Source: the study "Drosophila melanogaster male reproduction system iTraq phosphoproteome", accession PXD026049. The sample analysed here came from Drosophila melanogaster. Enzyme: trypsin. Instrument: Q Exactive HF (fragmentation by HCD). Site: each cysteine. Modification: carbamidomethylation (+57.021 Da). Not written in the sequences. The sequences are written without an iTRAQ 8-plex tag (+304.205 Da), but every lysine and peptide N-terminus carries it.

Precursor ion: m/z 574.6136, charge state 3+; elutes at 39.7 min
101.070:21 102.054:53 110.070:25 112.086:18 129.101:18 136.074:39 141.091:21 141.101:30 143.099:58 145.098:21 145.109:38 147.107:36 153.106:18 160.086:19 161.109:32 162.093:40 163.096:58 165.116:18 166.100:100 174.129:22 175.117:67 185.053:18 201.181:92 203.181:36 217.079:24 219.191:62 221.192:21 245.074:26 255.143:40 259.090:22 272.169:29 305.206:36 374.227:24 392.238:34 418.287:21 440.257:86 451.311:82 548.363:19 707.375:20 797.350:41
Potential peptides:
1) FDDDLDEQPAPR (confidence 0.90)
Modifications: only the fixed ones | Mass error: -1.2 ppm | From protein: GH11711p (CG17093, Q9VKT1)
Peak annotations: 101.070: immonium Q, 102.054: immonium E, 112.086: immonium R-NH3, 175.117: y1, 255.143: y2-NH3, 272.169: y2, 440.257: y4, 797.350: b4